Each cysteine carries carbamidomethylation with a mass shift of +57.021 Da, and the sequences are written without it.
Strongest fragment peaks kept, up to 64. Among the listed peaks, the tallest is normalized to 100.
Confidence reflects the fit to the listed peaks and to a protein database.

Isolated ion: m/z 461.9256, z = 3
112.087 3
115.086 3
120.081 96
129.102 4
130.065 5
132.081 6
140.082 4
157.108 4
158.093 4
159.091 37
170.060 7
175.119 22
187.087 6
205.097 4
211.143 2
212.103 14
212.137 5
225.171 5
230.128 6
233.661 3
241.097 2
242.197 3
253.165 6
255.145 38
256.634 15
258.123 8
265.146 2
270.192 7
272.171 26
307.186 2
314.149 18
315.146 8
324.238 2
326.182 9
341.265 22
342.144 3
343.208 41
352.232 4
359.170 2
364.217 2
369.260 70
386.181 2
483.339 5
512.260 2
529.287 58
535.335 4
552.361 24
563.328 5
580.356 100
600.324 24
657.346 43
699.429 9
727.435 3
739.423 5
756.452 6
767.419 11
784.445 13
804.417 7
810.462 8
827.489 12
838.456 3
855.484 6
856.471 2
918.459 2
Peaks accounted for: b5 at 580.356 | imm(F) at 120.081 | b3 at 369.260 | y4 at 529.287 | y6 at 657.346 | y3 at 343.208 | y2-17 at 255.145 | imm(W) at 159.091 | y2 at 272.171 | y5 at 600.324 | a5 at 552.361 | a3 at 341.265 | y1 at 175.119 | y4-17^2+ at 256.634 | int(PN) at 212.103 | b7 at 784.445 | a8 at 827.489 | b7-17 at 767.419 | y3-17 at 326.182 | int(AW) at 258.123 | int(GAW) at 315.146 | y7 at 804.417 | b2 at 270.192 | a7 at 756.452 | int(AW-28) at 230.128 | b2-17 at 253.165 | b8 at 855.484 | b5-17 at 563.328 | y1-17 at 158.093 | y1-18 at 157.108 | int(FG) at 205.097 | b3-17 at 352.232 | b8-17 at 838.456 | b4^2+ at 233.661 | imm(R-17) at 112.087 | a2 at 242.197 | y4^2+ at 265.146 | y4-17 at 512.260 | int(PNF) at 359.170 | y8 at 918.459 | int(GAWA) at 386.181 | b6^2+ at 364.217
Peptide: RLVPNFGAWAPR
Reliability: high
PTMs: none; Elemental formula: C65H98N20O14; Calculated mass: 1382.7571 Da; Precursor error: -1.6 ppm; Matched intensity: 88%; Bond coverage: 10 of 11; Observed mass: 1382.755 Da; Order not shown by the fragments: R1-L2

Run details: The sample: run type: standard. How were the ions fragmented? By HCD. Sample: chemically synthesised peptides.